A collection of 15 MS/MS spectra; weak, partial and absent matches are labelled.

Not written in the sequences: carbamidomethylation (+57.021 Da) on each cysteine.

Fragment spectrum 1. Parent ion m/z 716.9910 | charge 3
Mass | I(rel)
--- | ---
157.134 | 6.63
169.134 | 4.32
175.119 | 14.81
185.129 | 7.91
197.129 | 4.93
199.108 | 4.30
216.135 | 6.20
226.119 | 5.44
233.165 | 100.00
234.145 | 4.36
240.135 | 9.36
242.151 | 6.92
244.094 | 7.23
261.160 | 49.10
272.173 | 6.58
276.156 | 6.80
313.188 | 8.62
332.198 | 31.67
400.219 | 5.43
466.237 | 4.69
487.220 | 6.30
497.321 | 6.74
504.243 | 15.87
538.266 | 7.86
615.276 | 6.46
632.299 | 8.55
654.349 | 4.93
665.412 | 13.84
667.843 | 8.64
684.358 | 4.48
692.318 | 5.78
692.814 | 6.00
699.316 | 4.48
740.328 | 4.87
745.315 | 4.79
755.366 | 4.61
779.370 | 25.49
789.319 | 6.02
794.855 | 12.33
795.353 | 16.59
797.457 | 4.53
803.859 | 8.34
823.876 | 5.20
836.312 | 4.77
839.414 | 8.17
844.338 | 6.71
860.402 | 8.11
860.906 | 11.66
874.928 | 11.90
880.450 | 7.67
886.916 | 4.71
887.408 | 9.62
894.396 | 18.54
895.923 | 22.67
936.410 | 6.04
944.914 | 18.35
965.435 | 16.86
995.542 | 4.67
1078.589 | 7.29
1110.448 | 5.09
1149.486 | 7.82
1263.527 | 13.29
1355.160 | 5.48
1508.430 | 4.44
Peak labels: int LA-28 at 157.134 | int LA at 185.129 | int SK at 216.135 | a2 at 233.165 | int LQ at 242.151 | int NE at 244.094 | b2 at 261.160 | y2 at 276.156 | int ALQ at 313.188 | b3 at 332.198 | int ALQS at 400.219 | y4-17 at 487.220 | y4 at 504.243 | y5-17 at 615.276 | y5 at 632.299 | y6 at 779.370 | y14-98^2 at 803.859 | y14-17^2 at 844.338 | y15-98^2 at 860.402 | y15-98^2 13C at 860.906 | y7 at 894.396 | y16-98^2 at 895.923 | y16^2 at 944.914 | y8 at 965.435 | y10-98 at 1149.486 | y11-98 at 1263.527
Top hit: FLALQSKNS(ph)DADFQNNEK
How sure: very likely, 95%

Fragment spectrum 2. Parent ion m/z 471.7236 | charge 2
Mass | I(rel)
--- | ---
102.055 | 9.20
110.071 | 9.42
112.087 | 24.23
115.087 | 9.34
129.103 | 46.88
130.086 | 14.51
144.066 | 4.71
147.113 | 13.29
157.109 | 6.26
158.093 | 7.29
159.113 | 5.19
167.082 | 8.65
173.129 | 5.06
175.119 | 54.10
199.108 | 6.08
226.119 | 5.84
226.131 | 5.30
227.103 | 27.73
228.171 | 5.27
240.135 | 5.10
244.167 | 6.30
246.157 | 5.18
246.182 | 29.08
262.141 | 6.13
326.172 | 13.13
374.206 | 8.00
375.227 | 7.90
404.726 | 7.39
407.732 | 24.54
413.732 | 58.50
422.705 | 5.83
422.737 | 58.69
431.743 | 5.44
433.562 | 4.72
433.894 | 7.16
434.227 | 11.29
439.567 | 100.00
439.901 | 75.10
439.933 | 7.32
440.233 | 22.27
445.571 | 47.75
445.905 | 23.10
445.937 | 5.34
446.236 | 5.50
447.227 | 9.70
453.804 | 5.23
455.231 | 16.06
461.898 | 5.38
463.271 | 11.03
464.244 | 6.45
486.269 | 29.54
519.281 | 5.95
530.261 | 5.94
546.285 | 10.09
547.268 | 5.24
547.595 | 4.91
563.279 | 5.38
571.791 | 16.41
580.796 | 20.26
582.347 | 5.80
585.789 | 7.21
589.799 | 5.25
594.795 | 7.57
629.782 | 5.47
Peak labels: nothing assigned
Top hit: none found

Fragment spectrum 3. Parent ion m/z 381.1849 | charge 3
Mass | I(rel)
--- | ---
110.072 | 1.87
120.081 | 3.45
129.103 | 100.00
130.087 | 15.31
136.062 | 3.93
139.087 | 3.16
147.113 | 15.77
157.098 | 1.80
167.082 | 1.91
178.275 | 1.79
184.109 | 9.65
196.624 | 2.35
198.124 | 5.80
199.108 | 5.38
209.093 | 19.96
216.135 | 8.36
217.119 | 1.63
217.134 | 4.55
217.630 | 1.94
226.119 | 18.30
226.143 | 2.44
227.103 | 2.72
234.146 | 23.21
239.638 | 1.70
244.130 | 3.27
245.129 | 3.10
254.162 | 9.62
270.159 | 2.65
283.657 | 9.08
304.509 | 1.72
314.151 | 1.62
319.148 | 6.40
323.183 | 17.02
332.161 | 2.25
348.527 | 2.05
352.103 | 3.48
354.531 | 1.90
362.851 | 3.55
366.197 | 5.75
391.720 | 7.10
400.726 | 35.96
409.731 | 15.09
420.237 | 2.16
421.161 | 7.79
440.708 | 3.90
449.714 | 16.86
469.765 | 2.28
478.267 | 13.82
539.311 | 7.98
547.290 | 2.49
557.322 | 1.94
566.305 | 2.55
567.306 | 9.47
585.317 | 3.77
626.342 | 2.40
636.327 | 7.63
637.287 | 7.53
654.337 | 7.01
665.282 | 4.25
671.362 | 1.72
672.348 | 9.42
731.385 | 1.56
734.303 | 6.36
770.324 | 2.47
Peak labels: imm(F) at 120.081 | y1-18 at 129.103 | y1-17 at 130.087 | y1 at 147.113 | a2 at 216.135 | y2-17 at 217.119 | b2-18 at 226.119 | b2-17 at 227.103 | y2 at 234.146 | y4^2 at 239.638 | b2 at 244.130 | b5-98^2 at 283.657 | int PFS-18 at 314.151 | int PFS at 332.161 | p-98^3 at 348.527 | y7-98^2 at 400.726 | int PRS(ph) at 421.161 | y7-18^2 at 440.708 | y7^2 at 449.714 | y4 at 478.267 | y5-98 at 547.290 | b5-98 at 566.305 | int PRS(ph)PF at 665.282
Top hit: DKPRS(ph)PFSK
How sure: near certain, 99%

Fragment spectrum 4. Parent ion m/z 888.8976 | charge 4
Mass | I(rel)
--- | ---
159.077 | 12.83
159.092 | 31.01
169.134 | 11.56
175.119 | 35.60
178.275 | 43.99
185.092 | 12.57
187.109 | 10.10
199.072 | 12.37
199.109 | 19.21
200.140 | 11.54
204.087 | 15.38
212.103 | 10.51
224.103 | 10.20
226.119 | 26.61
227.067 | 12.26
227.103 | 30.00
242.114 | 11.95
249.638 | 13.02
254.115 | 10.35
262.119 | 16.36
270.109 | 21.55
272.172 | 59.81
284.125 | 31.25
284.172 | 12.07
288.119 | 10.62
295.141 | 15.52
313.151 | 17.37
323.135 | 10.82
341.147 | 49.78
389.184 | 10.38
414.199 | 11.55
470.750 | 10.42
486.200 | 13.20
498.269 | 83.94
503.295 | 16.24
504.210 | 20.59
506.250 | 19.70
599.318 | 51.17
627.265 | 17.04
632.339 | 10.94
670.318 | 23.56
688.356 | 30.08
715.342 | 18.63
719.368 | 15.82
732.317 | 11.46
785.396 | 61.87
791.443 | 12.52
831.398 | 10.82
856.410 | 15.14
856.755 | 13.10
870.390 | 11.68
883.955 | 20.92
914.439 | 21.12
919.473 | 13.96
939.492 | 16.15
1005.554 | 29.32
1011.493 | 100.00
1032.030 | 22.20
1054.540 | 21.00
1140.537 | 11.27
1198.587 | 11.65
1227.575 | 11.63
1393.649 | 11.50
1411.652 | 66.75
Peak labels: nothing assigned
Top hit: unknown

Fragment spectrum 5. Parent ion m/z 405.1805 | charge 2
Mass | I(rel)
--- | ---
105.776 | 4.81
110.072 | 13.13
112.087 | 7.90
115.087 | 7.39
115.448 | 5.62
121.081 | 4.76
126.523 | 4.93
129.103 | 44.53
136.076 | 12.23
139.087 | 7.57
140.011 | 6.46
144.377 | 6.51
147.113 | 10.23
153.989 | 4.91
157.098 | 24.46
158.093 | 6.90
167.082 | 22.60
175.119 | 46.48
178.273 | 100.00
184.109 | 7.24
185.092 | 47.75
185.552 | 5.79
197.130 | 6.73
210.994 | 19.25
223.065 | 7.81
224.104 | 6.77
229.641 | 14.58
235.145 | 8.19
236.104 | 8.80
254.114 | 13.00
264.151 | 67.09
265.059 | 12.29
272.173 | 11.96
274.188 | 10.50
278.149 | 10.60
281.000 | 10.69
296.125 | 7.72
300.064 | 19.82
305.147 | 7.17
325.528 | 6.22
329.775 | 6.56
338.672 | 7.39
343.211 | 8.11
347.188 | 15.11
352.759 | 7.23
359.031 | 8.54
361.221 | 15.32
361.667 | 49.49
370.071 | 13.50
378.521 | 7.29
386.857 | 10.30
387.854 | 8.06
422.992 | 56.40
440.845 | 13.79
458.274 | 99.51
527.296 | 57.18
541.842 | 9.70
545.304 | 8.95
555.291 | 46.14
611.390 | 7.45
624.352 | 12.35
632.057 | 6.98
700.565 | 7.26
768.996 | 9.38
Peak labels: imm(R-17) at 112.087 | a2 at 157.098 | y1-17 at 158.093 | b2-18 at 167.082 | y1 at 175.119 | b2 at 185.092 | y4^2 at 229.641 | b3-98 at 254.114 | y5-98^2 at 264.151 | int PS(ph) at 265.059 | y2 at 274.188 | y3-18 at 343.211 | y3 at 361.221 | y6^2 at 361.667 | y4 at 458.274 | y5-98 at 527.296 | y6-98 at 624.352
Top hit: SPS(ph)PSVR
How sure: very likely, 90%
Also possible: S(ph)PSPSVR (long shot, 5%)
These differ only in where the modification sits.

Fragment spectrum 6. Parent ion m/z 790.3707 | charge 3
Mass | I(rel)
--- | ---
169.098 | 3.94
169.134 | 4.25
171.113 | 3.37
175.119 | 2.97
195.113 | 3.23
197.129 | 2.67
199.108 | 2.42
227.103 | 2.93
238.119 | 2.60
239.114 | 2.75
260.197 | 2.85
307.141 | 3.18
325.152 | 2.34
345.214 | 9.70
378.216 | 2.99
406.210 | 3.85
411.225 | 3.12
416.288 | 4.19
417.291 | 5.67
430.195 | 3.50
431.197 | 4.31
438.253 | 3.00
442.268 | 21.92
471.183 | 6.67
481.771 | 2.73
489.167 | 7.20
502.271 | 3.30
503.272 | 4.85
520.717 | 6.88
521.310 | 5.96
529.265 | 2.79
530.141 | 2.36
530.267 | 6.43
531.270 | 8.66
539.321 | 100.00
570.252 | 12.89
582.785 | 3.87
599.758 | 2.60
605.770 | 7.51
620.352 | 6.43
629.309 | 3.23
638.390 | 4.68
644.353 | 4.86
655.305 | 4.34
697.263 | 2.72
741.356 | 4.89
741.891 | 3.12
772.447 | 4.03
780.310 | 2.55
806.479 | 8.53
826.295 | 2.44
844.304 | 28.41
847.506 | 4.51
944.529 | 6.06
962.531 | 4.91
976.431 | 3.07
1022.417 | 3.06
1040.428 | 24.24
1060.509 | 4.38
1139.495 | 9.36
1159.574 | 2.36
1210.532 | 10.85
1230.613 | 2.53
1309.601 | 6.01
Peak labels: int PA at 169.098 | int PV-28 at 169.134 | int VA at 171.113 | int PP at 195.113 | int PV at 197.129 | int PT at 199.108 | int EP at 227.103 | y3 at 345.214 | y9-98^2 at 438.253 | y4 at 442.268 | y10-98^2 at 481.771 | b4 at 489.167 | y5-18 at 521.310 | y5 at 539.321 | y6 at 638.390 | int PDEPEE at 697.263 | y21^3 at 741.356 | b7-64 at 780.310 | y8 at 806.479 | b7-18 at 826.295 | b7 at 844.304 | y10-98 at 962.531 | b9-64 at 976.431 | b9-18 at 1022.417 | b9 at 1040.428 | y10 at 1060.509 | b10 at 1139.495 | y11 at 1159.574 | b11 at 1210.532 | y12 at 1230.613 | b12 at 1309.601
Top hit: M(ox)PDEPEEPVVAVSS(ph)PAVPPPTK
How sure: very likely, 95%

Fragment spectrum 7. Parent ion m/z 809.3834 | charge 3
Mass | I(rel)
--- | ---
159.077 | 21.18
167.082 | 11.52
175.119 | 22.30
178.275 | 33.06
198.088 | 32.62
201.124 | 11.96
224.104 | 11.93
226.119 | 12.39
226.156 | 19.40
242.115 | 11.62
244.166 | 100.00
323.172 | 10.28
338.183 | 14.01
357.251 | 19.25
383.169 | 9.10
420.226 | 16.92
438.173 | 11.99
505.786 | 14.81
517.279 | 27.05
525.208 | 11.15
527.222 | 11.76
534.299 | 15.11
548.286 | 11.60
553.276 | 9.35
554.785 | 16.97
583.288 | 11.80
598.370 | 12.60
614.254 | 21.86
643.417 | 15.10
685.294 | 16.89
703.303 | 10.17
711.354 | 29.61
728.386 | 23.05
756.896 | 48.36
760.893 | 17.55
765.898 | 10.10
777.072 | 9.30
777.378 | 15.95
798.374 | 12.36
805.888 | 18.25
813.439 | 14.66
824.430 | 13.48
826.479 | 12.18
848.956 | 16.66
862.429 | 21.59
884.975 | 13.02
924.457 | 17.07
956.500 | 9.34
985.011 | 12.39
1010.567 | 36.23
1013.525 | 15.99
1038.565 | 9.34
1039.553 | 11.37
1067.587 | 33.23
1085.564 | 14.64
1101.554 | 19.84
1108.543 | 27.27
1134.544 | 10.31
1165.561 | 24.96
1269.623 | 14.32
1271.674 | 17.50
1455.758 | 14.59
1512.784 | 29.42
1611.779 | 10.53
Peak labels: b2 at 159.077 | b3-18 at 198.088 | int GPS-18 at 224.104 | y2-18 at 226.156 | int GPS at 242.115 | y2 at 244.166 | y3 at 357.251 | y11-98^2 at 505.786 | y12-98^2 at 534.299 | y12^2 at 583.288 | b9-18 at 614.254 | y6 at 643.417 | b10-18 at 685.294 | b10 at 703.303 | y16-98^2 at 728.386 | y17-98^2 at 756.896 | y16^2 at 777.378 | b11-18 at 798.374 | y17^2 at 805.888 | y18-98^2 at 813.439 | y9-98 at 826.479 | y19-98^2 at 848.956 | y18^2 at 862.429 | y9 at 924.457 | y22-98^2 at 956.500 | y23-98^2 at 985.011 | y11-98 at 1010.567 | y24-98^2 at 1013.525 | y12-98 at 1067.587 | y26-98^2 at 1085.564 | y11 at 1108.543 | y26^2 at 1134.544 | y12 at 1165.561 | y14-98 at 1271.674 | y16-98 at 1455.758 | y17-98 at 1512.784
Top hit: ASGSGGGSAALGPSGFGPSGGS(ph)GTKLPK
How sure: very likely, 90%

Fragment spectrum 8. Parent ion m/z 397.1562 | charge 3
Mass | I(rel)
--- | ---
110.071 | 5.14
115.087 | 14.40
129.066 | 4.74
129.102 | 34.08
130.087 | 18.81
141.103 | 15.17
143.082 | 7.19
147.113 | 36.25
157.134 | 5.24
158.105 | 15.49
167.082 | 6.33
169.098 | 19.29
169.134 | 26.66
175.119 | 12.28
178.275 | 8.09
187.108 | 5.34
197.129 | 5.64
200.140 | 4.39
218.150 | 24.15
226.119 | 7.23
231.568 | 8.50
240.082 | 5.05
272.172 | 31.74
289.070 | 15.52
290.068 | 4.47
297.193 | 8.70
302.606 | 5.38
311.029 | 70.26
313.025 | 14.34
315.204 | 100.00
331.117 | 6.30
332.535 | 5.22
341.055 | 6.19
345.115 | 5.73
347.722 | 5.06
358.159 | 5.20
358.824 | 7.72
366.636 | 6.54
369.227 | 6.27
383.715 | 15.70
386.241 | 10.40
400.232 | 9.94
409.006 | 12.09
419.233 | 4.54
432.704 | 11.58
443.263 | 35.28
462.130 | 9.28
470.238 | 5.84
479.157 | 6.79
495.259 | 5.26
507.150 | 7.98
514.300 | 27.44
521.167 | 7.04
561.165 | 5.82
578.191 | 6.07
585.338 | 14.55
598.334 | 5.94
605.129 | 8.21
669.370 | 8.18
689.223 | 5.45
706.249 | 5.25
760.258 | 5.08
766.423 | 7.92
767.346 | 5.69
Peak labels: nothing assigned
Top hit: no confident match

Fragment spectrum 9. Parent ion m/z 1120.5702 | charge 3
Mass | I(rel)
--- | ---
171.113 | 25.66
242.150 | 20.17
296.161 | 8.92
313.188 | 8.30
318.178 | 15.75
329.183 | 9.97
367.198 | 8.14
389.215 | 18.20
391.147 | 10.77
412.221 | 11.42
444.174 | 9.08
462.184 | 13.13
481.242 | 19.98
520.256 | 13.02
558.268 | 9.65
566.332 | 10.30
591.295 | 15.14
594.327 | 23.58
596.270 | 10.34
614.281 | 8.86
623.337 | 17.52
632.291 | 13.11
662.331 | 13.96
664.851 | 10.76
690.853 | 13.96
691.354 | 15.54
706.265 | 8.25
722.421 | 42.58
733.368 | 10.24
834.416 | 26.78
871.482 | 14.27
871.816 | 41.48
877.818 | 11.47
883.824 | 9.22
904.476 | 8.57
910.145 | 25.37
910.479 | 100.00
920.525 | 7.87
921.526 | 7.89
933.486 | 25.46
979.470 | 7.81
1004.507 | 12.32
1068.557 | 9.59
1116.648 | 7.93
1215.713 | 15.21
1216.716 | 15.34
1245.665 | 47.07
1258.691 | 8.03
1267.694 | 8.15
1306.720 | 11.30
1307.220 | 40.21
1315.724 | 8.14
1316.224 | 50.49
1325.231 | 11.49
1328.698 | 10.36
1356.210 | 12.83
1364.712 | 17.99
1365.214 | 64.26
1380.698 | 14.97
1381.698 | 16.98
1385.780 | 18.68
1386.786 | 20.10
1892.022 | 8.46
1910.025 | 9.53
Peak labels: nothing assigned
Top hit: no confident match

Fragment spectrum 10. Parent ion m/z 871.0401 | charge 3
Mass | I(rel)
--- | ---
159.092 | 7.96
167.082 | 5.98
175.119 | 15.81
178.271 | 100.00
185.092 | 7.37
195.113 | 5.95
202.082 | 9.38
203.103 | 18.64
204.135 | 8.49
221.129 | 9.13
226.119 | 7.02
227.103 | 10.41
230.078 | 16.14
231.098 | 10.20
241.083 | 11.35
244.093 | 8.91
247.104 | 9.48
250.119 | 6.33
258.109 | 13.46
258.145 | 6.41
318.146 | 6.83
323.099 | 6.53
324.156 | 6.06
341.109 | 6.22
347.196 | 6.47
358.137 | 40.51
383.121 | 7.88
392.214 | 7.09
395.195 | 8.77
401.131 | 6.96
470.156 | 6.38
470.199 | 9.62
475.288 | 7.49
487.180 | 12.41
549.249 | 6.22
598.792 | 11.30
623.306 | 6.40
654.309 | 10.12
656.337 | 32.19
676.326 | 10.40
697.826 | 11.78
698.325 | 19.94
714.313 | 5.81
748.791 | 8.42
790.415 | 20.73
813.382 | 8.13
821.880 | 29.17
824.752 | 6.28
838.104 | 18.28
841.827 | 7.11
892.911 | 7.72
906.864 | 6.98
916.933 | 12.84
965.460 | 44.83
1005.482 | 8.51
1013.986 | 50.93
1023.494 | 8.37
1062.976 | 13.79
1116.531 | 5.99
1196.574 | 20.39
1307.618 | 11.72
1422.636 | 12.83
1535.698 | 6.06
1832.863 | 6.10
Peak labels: nothing assigned
Top hit: none found

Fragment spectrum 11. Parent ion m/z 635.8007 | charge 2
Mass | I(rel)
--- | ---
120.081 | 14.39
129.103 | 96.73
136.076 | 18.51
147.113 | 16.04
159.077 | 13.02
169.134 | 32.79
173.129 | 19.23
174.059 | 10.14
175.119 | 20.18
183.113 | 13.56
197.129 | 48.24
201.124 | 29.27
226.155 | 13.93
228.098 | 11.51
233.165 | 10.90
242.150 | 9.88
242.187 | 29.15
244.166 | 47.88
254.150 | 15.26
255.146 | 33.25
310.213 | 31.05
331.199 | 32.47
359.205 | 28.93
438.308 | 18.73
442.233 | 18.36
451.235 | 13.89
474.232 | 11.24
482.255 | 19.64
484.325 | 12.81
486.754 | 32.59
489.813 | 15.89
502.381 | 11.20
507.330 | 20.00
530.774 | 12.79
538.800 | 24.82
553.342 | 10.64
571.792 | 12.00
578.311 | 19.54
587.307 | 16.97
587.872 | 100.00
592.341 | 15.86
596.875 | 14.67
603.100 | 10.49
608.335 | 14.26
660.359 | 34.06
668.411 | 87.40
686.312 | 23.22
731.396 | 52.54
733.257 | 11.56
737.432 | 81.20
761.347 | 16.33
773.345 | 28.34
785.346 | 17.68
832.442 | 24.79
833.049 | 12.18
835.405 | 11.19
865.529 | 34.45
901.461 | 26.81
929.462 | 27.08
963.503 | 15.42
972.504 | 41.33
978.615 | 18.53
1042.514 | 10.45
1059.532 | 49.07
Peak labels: y1-18 at 129.103 | y1 at 147.113 | a2 at 173.129 | b2-18 at 183.113 | b2 at 201.124 | y2-18 at 226.155 | y2 at 244.166 | b3-18 at 254.150 | y3 at 331.199 | b5-98 at 442.233 | y9-98^2 at 451.235 | y10-98^2 at 486.754 | y6 at 660.359 | y7 at 731.396 | y8 at 832.442 | y9-98 at 901.461 | b10-98 at 929.462 | y10-98 at 972.504 | y11-98 at 1059.532
Top hit: LSAS(ph)TASELSPK
How sure: near certain, 98%

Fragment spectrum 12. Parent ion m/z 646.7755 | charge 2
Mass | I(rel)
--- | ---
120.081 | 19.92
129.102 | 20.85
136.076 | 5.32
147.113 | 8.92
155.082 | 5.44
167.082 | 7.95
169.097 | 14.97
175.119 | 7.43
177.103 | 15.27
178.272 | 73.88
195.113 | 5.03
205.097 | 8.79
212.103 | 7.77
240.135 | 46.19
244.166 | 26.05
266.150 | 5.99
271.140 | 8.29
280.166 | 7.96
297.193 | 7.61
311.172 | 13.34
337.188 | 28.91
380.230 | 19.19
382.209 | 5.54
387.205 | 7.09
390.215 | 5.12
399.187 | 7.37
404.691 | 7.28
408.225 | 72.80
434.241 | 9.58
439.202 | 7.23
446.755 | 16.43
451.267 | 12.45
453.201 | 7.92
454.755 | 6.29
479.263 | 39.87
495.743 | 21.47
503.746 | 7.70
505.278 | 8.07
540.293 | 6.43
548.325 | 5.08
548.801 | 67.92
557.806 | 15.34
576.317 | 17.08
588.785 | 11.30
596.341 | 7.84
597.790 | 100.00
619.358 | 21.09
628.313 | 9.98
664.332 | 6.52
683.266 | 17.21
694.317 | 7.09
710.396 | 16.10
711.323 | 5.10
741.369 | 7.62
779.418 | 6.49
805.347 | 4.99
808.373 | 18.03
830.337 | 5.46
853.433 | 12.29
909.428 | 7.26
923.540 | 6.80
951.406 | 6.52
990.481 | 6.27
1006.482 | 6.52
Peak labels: imm(F) at 120.081 | y1-18 at 129.102 | y1 at 147.113 | a2 at 177.103 | b2 at 205.097 | y2 at 244.166 | b4-98 at 387.205 | y7^2 at 404.691 | y8-98^2 at 439.202 | y9-98^2 at 495.743 | p-98^2 at 597.790 | b7-98 at 628.313 | y7-98 at 710.396 | y6 at 711.323 | y7 at 808.373 | b9-98 at 951.406 | y9-98 at 990.481
Top hit: GFLS(ph)PGSRS(ph)PK
How sure: likely, 80%
Also possible: GFLS(ph)PGS(ph)RSPK (long shot, 20%)
These differ only in where the modification sits.

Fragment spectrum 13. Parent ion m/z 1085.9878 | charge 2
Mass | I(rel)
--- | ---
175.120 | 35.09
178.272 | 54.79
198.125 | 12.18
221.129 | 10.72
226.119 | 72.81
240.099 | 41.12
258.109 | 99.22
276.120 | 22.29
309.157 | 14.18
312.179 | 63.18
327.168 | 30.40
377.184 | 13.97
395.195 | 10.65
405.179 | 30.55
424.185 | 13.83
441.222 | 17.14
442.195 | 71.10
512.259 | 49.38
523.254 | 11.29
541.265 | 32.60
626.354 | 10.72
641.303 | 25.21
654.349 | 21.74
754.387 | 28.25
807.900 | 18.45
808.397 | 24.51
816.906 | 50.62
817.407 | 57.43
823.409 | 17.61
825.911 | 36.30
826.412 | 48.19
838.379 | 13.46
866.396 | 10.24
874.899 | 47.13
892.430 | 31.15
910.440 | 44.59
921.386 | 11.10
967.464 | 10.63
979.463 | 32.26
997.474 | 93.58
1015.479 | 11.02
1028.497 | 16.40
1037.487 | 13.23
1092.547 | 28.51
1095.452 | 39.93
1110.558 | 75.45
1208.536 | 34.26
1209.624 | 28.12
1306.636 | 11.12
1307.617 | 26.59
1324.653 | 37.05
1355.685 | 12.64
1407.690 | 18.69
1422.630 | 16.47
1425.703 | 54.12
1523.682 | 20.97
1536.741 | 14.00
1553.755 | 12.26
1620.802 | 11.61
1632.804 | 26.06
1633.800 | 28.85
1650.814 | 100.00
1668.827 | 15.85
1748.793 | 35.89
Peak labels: y1 at 175.120 | int PQ-28 at 198.125 | int PQ at 226.119 | b3-18 at 258.109 | b3 at 276.120 | int PQT-18 at 309.157 | y2 at 312.179 | int PQT at 327.168 | b4-18 at 405.179 | y3 at 441.222 | int PQTD at 442.195 | y4 at 512.259 | int PQTDV at 541.265 | y5 at 641.303 | int PQTDVL at 654.349 | y6 at 754.387 | y7-98 at 823.409 | y15-98^2 at 825.911 | y15-98^2 13C at 826.412 | y15^2 at 874.899 | y8-98 at 910.440 | y7 at 921.386 | y9-98 at 997.474 | y9 at 1095.452 | y10-98 at 1110.558 | y10 at 1208.536 | y11-98 at 1209.624 | y12-98 at 1324.653 | y12 at 1422.630 | y13-98 at 1425.703 | y13 at 1523.682 | y14-98 at 1553.755 | y15-98 at 1650.814 | y15 at 1748.793
Top hit: SSTFPQTDVLSSS(ph)LEAEHR
How sure: near certain, 98%

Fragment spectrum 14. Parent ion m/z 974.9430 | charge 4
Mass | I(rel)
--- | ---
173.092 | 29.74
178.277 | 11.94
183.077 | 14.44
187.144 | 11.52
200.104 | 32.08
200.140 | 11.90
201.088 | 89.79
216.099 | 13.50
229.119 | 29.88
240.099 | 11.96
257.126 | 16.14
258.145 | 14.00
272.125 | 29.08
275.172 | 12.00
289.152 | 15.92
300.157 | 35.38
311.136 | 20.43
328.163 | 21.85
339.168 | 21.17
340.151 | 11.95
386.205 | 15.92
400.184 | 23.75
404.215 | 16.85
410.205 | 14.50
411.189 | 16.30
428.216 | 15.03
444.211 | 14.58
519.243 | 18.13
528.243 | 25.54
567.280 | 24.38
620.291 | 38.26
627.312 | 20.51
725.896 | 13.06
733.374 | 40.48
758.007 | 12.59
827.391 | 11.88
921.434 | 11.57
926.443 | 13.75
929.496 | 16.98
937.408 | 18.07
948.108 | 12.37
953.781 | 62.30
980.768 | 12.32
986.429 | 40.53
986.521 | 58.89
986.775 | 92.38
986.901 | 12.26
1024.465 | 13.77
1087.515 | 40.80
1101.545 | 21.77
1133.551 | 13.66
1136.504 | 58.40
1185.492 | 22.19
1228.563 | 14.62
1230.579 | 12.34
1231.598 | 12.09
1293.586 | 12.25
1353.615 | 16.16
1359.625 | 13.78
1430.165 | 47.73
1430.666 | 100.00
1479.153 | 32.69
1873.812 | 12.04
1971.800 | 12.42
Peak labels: a2 at 173.092 | b2-18 at 183.077 | int AQ at 200.104 | b2 at 201.088 | int VE at 229.119 | int QQ at 257.126 | y2-17 at 258.145 | b3 at 272.125 | y2 at 275.172 | int VEA at 300.157 | int AQQ at 328.163 | int PGPS at 339.168 | y3-18 at 386.205 | b4 at 400.184 | y3 at 404.215 | int QVEA at 428.216 | int SLDQ at 444.211 | y4 at 519.243 | b5 at 528.243 | int PGPSLD at 567.280 | y5 at 620.291 | b6 at 627.312 | y6 at 733.374 | b8 at 827.391 | y17-98^2 at 921.434 | y8 at 929.496 | y9 at 986.521 | y10 at 1101.545 | y11 at 1230.579 | y11 13C at 1231.598 | y12 at 1359.625 | y26-98^2 at 1430.165 | y26-98^2 13C at 1430.666 | y26^2 at 1479.153
Top hit: AEAQQVEALPGPSLDQWHRS(ph)AGEEEDGPVLTDEQK
How sure: likely, 75%
Also possible: AEAQQVEALPGPS(ph)LDQWHRSAGEEEDGPVLTDEQK (long shot, 25%)
These differ only in where the modification sits.

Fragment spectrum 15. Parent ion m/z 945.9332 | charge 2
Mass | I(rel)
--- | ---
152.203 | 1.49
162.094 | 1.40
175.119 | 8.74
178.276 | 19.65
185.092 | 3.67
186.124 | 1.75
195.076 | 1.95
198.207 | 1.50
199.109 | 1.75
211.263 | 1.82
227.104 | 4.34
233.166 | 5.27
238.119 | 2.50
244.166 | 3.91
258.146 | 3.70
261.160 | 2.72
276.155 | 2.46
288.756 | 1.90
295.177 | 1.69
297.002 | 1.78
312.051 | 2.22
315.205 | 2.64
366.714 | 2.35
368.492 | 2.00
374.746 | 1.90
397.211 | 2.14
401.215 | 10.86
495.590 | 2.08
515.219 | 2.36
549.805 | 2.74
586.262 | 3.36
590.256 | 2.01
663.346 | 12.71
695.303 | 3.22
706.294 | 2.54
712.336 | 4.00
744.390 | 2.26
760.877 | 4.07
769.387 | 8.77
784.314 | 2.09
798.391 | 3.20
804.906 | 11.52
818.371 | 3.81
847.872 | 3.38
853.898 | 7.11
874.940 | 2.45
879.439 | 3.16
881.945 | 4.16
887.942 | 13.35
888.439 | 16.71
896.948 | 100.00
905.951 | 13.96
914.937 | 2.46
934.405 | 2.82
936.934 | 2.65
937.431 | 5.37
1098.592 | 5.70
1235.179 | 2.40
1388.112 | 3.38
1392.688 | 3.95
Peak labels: nothing assigned
Top hit: no peptide assigned

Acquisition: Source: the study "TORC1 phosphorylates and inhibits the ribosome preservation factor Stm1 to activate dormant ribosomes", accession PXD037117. Organisms in this study: Saccharomyces cerevisiae and Homo sapiens. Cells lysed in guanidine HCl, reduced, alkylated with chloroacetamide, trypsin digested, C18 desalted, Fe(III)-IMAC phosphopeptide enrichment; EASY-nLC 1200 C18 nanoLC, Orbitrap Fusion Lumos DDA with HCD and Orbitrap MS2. The instrument used was Orbitrap Fusion Lumos.